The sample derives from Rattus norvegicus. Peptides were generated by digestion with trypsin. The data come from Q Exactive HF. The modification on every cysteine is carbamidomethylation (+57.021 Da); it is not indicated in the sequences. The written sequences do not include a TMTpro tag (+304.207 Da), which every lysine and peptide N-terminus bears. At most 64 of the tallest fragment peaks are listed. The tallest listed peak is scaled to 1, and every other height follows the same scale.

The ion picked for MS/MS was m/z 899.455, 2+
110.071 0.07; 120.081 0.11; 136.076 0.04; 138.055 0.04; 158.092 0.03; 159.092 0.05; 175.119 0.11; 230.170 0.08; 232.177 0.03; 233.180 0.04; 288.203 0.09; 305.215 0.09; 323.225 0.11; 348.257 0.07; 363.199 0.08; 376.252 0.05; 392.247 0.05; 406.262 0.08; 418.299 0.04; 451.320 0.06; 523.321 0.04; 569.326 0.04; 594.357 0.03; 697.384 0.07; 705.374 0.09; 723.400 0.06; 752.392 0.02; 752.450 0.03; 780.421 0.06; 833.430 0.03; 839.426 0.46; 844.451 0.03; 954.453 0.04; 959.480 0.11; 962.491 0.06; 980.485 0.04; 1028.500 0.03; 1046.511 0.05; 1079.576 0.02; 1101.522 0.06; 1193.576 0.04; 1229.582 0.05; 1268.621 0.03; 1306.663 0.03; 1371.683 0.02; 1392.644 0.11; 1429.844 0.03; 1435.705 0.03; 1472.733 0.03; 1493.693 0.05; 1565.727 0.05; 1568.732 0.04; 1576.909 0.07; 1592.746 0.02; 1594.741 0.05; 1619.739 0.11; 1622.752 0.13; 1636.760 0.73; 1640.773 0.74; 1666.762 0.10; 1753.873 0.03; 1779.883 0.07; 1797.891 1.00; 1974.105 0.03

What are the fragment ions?
* 175.12 = y1 +R
* 363.20 = y3 +ST
* 752.39 = y6 +FLE
* 839.43 = y7 +S
* 954.45 = y8 +D
* 1101.52 = y9 +F
* 1229.58 = y10 +Q
* 1392.64 = y11 +Y
* 406.26 = b1 +T
* 569.33 = b2 +Y
* 697.38 = b3 +Q
* 844.45 = b4 +F
* 959.48 = b5 +D
* 1046.51 = b6 +S
* 1193.58 = b7 +F
* 1306.66 = b8 +L
* 1435.71 = b9 +E
* 158.09 = y1-NH3
* 1028.50 = b6-H2O
* 1797.89 = precursor
* 120.08 = imm(F)
* 136.08 = imm(Y)
* 305.22 = whole tag

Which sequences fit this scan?
1. TYQFDSFLESTR, 0.99

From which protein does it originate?
Adhesion G protein-coupled receptor B1 (Adgrb1, C0HL12), residues 101 to 112.

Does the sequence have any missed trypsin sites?
No, none.

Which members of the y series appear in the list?
y1, y3, y6, y7, y8, y9, y10 and y11.

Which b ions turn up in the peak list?
b1, b2, b3, b4, b5, b6, b7, b8 and b9.